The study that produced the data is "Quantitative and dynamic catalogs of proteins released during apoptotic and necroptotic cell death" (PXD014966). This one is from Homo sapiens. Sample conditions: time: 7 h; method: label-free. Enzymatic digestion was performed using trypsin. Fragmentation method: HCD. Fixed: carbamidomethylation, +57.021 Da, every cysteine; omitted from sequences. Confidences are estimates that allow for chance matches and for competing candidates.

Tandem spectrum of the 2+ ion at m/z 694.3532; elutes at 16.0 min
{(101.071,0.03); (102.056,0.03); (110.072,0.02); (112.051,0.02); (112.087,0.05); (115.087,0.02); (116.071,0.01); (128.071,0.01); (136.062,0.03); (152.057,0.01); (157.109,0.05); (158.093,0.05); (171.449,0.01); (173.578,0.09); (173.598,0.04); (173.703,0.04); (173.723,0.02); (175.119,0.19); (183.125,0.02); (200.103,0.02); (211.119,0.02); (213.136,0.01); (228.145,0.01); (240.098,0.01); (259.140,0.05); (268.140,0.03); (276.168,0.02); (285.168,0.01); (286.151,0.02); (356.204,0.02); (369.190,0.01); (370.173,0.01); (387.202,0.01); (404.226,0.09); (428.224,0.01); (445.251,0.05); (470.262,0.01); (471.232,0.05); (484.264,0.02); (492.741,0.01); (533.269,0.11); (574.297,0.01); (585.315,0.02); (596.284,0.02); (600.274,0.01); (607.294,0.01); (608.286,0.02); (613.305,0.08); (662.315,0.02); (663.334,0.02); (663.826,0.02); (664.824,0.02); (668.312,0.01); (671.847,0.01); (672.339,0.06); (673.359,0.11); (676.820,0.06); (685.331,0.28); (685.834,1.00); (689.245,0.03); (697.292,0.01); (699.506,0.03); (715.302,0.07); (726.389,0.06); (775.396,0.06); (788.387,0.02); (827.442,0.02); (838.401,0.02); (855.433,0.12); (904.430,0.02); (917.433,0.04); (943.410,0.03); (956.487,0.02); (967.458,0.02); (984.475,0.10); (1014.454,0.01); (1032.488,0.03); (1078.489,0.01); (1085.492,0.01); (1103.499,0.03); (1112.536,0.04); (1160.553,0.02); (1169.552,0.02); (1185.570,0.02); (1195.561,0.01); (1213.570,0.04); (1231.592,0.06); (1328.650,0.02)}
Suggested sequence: ARQEQLETQER (55%); else ARQELQETQER (20%)
The peaks leave doubt about the order of one residue pair.
Fragment ions for the first candidate:
175.12,y1
533.27,y4
662.32,y5
775.40,y6
1032.49,y8
1160.55,y9
228.15,b2
356.20,b3
613.31,b5
726.39,b6
855.43,b7
428.22,b7^2
956.49,b8
1213.57,b10
607.29,b10^2
157.11,y1-H2O
158.09,y1-NH3
286.15,y2-H2O
211.12,b2-NH3
596.28,b5-NH3
838.40,b7-NH3
1195.56,b10-H2O
827.44,a7
685.83,precursor-NH3^2
285.17,internal-RQ
101.07,Imm-Q
102.06,Imm-E
112.09,Imm-R-NH3